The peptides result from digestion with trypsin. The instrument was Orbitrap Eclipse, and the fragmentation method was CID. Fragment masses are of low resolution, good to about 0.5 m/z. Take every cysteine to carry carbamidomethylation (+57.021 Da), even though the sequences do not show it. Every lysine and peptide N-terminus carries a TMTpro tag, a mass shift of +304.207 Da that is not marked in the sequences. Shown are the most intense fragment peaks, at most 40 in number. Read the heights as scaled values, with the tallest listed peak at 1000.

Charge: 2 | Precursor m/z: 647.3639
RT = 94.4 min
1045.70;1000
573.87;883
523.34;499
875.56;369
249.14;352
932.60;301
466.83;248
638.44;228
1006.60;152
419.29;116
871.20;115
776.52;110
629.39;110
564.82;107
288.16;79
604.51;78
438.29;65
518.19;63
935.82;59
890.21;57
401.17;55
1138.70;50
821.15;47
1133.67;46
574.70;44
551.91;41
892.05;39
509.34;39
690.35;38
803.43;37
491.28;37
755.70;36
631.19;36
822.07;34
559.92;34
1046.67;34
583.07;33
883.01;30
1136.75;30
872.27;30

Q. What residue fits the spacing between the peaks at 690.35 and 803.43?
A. A residue mass of 113.08, that of leucine or isoleucine (L/I), matches the observed gap of 113.08.

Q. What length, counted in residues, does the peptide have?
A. It has 10 residues.

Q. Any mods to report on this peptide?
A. No, there is none to report.

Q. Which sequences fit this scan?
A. SVLGDVGITE (99%)

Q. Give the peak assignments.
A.
* 249.14 = y2
* 419.29 = y4
* 690.35 = y7
* 803.43 = y8
* 491.28 = b2
* 604.51 = b3
* 776.52 = b5
* 875.56 = b6
* 932.60 = b7
* 1045.70 = b8
* 401.17 = y4-18
* 638.44 = prec-18^2+
* 1046.67 = b8 isotope